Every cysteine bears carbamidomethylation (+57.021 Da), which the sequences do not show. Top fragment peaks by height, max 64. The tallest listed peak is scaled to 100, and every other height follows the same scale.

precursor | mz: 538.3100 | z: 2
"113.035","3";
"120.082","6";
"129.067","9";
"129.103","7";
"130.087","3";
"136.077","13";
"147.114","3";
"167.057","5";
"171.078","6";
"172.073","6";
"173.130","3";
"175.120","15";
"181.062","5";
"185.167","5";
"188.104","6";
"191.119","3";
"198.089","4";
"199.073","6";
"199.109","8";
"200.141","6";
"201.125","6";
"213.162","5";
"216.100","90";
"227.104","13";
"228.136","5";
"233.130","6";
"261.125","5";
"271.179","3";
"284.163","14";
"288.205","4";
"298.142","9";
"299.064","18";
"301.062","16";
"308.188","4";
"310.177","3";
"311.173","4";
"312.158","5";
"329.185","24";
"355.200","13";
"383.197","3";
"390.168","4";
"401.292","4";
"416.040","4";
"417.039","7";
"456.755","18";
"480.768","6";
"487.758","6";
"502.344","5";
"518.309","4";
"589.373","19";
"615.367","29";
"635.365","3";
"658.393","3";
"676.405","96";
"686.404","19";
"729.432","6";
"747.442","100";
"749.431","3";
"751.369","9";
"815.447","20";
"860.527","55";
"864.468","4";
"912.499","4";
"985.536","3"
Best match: TNLASSTIIR
Estimated confidence: weak, 45%
Not ruled out: TNLASSTLLR, weak, 45%
These differ only by I and L, which have the same mass.
Peak labels, taking the likeliest candidate: 175.120: y1 | 288.205: y2 | 401.292: y3 | 502.344: y4 | 589.373: y5 | 676.405: y6 | 747.442: y7 | 860.527: y8 | 216.100: b2 | 329.185: b3 | 271.179: y2-NH3 | 658.393: y6-H2O | 729.432: y7-H2O | 198.089: b2-H2O | 199.073: b2-NH3 | 311.173: b3-H2O | 312.158: b3-NH3 | 383.197: b4-NH3 | 188.104: a2 | 200.141: NL-CO internal | 228.136: NL internal

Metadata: Taxonomy: Homo sapiens. The fragmentation method was HCD.